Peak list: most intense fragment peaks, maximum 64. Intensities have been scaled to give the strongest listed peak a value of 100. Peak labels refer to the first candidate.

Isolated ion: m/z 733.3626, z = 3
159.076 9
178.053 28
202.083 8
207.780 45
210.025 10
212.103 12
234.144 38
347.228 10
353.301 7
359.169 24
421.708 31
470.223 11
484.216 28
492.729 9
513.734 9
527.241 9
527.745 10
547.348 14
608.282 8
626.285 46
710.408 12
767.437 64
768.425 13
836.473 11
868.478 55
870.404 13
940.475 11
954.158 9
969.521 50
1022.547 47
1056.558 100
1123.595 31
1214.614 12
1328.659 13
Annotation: 1056.558 [y10], 767.437 [y7], 868.478 [y8], 969.521 [y9], 626.285 [b6], 234.144 [y2], 484.216 [b9-NH3^2+], 359.169 [internal NPF], 547.348 [y5], 870.404 [b8], 1328.659 [y13], 710.408 [y6], 1214.614 [y12], 212.103 [b2], 527.745 [b10-H2O^2+ iso1], 347.228 [y3], 159.076 [internal SA], 492.729 [b9^2+], 527.241 [b10-H2O^2+], 202.083 [internal NS], 608.282 [b6-H2O]
Peptide matches:
  (+57.02)-GPDGKNPFNSASTTGYSLISK (more likely than not)
  GPD(+57.02)GKNPFNSASTTGYSLISK (less likely)
The doubt is over which residue is modified.
Measured neutral mass: 2197.066 Da

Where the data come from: Sample organism: Amycolatopsis mediterranei S699. The sample: material: cells. Enzyme used for proteolysis: trypsin. Acquisition was done on Q Exactive.